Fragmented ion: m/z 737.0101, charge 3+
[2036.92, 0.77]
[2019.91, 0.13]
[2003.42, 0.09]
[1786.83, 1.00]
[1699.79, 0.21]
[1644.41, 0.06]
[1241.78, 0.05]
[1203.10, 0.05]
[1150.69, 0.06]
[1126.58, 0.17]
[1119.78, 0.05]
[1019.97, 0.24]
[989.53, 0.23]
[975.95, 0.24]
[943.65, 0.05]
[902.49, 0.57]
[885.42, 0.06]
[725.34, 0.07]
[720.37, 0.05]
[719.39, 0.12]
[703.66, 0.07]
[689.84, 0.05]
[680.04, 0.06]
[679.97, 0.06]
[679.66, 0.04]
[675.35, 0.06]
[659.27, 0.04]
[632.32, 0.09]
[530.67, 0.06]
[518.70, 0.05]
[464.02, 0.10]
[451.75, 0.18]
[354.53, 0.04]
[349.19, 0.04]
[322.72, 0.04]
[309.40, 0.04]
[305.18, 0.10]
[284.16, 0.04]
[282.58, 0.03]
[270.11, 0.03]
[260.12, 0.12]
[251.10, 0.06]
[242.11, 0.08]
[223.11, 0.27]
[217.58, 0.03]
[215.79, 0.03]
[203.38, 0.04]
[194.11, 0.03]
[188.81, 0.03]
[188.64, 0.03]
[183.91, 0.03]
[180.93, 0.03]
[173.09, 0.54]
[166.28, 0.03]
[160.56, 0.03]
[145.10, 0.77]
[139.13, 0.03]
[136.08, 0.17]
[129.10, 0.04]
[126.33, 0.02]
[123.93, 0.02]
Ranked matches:
- TASYSSYADHHSPGLTTQGTK - very strong
Monoisotopic mass: 2208.0083 Da; Precursor mass error: +0.1 ppm; Matched intensity: 71%; Bonds covered: 11 of 20; Measured neutral mass: 2208.008 Da; Order not fixed by the main ion series: T1-A2, S6-Y7, P13-Q18, G19-K21
Ion assignments: y1-18 at 129.10 | immonium Y at 136.08 | a2 at 145.10 | b2 at 173.09 | internal SY-28 at 223.11 | b3-18 at 242.11 | internal SY at 251.10 | b3 at 260.12 | y3 at 305.18 | y9^2 at 451.75 | y12^2 at 632.32 | y13^2 at 689.84 | y14^2 at 725.34 | y9 at 902.49 | y10 at 989.53 | y11 at 1126.58 | y16 at 1699.79 | y17 at 1786.83 | y19-17 at 2019.91 | y19 at 2036.92

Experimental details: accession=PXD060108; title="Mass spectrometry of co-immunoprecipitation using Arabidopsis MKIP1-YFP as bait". organism=Arabidopsis thaliana. Soluble leaf proteins immunoprecipitated with anti-YFP µMACS beads; TCA precipitation, microwave trypsin digestion, optional Phoenix cleanup; nanoAcquity C18 90-min gradient, Q Exactive DDA top12 HCD; MaxQuant. Recorded for this sample: strain: Col-0; extract: anti-YFP co-immunoprecipitate. The peptides result from digestion with trypsin. These spectra were measured on Q Exactive. Processing: isotope clusters collapsed and converted to charge 1; other peaks left as measured.